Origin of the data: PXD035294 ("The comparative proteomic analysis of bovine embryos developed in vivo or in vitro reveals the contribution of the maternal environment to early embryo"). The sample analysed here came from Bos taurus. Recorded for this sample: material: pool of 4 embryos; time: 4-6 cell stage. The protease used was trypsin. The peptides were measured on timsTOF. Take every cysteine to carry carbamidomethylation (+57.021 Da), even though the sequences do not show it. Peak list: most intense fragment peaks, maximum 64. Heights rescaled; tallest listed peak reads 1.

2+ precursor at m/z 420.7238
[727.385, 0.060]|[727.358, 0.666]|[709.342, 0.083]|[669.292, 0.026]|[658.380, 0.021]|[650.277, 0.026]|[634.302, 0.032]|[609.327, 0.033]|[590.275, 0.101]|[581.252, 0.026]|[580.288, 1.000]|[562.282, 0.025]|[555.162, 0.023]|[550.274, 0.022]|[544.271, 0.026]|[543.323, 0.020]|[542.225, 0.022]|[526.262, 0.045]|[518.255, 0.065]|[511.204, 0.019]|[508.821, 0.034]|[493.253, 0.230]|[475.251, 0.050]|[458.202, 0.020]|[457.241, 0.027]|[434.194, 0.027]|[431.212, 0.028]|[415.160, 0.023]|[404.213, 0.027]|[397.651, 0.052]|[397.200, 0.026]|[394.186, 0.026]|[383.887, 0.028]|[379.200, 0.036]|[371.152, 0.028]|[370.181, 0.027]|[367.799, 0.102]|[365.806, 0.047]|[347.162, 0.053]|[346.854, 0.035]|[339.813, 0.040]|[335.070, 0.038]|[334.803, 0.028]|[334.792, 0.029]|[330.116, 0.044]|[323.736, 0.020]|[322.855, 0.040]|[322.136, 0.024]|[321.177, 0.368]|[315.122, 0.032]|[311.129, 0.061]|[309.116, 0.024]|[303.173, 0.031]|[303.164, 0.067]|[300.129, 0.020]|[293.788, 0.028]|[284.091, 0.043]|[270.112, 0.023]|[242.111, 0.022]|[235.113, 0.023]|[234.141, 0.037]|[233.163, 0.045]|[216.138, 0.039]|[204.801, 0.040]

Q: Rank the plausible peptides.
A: LFSATSSK 99%

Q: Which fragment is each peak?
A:
| m/z | ion |
|---|---|
| 234.141 | y2 |
| 321.177 | y3 |
| 493.253 | y5 |
| 580.288 | y6 |
| 727.358 | y7 |
| 216.138 | y2-H2O |
| 303.164 | y3-H2O |
| 404.213 | y4-H2O |
| 475.251 | y5-H2O |
| 562.282 | y6-H2O |
| 709.342 | y7-H2O |
| 233.163 | a2 |

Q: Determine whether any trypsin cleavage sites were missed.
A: There are none.

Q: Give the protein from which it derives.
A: Metalloendopeptidase (ASTL, A0AAA9SZV8), residues 86 to 93.

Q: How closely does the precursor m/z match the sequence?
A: Calculated m/z 420.7267 implies an error of -6.9 ppm.

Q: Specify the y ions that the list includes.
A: y2, y3, y5, y6 and y7.